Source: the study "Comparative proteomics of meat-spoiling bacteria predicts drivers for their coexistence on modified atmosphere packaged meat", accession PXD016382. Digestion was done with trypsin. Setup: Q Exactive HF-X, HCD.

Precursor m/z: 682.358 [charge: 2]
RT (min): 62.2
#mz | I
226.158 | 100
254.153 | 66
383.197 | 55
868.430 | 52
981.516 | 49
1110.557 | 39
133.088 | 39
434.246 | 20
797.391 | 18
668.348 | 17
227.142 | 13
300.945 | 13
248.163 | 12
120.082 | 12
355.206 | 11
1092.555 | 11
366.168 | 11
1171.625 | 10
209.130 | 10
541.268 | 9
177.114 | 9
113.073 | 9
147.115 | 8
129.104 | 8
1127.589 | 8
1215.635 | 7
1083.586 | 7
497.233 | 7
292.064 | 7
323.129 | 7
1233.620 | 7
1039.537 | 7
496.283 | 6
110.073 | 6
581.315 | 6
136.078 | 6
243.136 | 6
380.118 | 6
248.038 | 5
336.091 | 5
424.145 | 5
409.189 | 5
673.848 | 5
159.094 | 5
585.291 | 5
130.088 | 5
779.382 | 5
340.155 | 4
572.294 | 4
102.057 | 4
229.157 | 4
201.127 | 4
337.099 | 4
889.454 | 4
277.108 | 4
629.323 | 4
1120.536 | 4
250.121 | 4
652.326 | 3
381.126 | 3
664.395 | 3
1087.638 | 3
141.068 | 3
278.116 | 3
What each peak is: y1+ = 147.115 | y2+ = 248.163 | y3+ = 434.246 | y4+ = 581.315 | y5+ = 668.348 | y6+ = 797.391 | y7+ = 868.430 | y8+ = 981.516 | y9+ = 1110.557 | b1+ = 141.068 | b2+ = 254.153 | b3+ = 383.197 | b4+ = 496.283 | y1-H2O+ = 129.104 | y1-NH3+ = 130.088 | y6-H2O+ = 779.382 | y9-H2O+ = 1092.555 | b3-NH3+ = 366.168 | a1+ = 113.073 | a2+ = 226.158 | a3+ = 355.206 | p-NH3++ = 673.848 | internal LE = 243.136 | Imm-E = 102.057 | Imm-F = 120.082 | Imm-W = 159.094
Ranking:
  [Delta:H(2)C(2)]-NLEIAESFWTK (prob. 85%)
  other (prob. 15%)
Monoisotopic mass: 1362.6820 Da; Explained intensity: 68%; Bonds covered: 10 of 10; Taxon: Leuconostoc gasicomitatum